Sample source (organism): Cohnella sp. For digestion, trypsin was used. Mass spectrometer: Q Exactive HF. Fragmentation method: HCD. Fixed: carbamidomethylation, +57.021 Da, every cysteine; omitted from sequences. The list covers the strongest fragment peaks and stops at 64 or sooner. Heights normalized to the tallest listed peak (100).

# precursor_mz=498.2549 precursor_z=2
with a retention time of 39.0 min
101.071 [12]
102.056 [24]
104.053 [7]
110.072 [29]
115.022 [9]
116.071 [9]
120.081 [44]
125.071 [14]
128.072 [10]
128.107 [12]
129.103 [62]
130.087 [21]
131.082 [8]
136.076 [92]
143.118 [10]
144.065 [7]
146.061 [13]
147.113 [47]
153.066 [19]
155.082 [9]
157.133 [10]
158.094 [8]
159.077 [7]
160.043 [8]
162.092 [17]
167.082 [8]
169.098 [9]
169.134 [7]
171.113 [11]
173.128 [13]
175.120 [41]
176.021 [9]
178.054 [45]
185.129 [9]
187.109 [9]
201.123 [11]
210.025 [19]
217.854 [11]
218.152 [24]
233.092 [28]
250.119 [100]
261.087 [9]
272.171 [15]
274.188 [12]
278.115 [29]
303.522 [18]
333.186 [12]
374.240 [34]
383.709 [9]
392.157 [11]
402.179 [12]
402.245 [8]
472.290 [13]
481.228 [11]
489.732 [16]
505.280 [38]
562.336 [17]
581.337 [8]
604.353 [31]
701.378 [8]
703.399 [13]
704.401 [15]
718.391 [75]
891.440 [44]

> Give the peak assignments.
104.053 = imm M, 129.103 = y1-H2O, 130.087 = y1-NH3, 136.076 = imm Y, 143.118 = internal-VA-CO, 147.113 = y1, 171.113 = internal-VA, 201.123 = y2-NH3, 218.152 = y2, 250.119 = a2, 261.087 = b2-NH3, 278.115 = b2, 374.240 = y4, 392.157 = b3, 402.179 = internal-NVMG, 505.280 = y5, 604.353 = y6, 718.391 = y7

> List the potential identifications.
NYNVMGVAK [0.99]

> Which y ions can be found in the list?
y1, y2, y4, y5, y6 and y7.

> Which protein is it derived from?
Enoyl-[acyl-carrier-protein] reductase [NADH] (DFP98_12613, A0A3D9INP6, Cohnella phaseoli), residues 155 to 163 (shared; other genes: 1).